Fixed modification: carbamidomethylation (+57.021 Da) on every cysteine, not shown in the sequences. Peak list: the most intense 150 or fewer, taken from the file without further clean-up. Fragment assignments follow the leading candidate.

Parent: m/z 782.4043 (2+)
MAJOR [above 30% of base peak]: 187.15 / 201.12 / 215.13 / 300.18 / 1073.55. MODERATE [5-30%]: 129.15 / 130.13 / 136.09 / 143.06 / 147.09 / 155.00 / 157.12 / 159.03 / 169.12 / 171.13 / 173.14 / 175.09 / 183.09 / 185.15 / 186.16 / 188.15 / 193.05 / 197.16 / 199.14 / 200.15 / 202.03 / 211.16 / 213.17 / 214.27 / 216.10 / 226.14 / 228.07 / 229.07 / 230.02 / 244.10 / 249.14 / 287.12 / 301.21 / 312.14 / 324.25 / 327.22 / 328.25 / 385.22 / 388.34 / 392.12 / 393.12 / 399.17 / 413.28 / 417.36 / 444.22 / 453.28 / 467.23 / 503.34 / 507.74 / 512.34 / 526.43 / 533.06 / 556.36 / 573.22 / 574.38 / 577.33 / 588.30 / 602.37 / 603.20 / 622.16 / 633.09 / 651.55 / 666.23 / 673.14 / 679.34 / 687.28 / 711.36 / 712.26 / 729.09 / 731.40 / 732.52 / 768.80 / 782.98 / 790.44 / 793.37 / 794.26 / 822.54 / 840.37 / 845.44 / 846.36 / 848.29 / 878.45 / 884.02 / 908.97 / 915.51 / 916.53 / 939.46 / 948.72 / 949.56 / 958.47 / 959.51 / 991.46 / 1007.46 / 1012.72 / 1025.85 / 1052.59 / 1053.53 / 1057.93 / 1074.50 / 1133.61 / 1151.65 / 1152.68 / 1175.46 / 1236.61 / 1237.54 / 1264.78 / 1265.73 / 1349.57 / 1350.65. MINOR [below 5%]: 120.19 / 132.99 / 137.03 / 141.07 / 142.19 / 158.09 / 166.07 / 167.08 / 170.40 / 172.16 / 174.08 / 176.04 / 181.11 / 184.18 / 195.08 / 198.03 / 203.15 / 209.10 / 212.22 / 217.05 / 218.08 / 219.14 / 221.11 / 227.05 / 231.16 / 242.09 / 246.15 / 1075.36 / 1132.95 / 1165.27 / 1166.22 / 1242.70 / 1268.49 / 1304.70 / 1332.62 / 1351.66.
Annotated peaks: y1 at 175.09 | y3 at 417.36 | y5 at 602.37 | y6 at 731.40 | y7 at 845.44 | y8 at 958.47 | y9 at 1073.55 | y10 at 1236.61 | y11 at 1349.57 | b2 at 215.13 | b3 at 328.25 | y1-H2O at 157.12 | y2-NH3 at 287.12 | y11-NH3 at 1332.62 | b2-H2O at 197.16 | b5-H2O at 588.30 | b11-H2O at 1242.70 | a2 at 187.15 | a3 at 300.18 | imm(Y) at 136.09 | y5 iso1 at 603.20 | y6 iso1 at 732.52 | y7 iso1 at 846.36 | y9 iso1 at 1074.50 | y10 iso1 at 1237.54 | y11 iso1 at 1350.65
Proposed sequence: TILYDINEANLER (secure)
Error: +0.0 ppm
Intensity explained: 37%
Cleavages seen: 9 of 12
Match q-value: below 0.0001
Protein: 3-hydroxybutyryl-CoA dehydrogenase (MSMEG_4116, A0QZR0)
Protein positions: 35-47
Residues whose order the peaks leave open: T1-I2, A9-N10, L11-E12

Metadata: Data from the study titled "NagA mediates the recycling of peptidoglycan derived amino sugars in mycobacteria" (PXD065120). Origin (species): Mycolicibacterium smegmatis. Sample conditions: material: whole cells; medium: Middlebrook 7H9; time: mid-exponential phase (OD600 0.8); genotype: nagA deletion mutant. Peptides were generated by digestion with trypsin. Data were collected on Orbitrap Fusion. Fragments were measured at unit resolution, so match them within 0.5 m/z.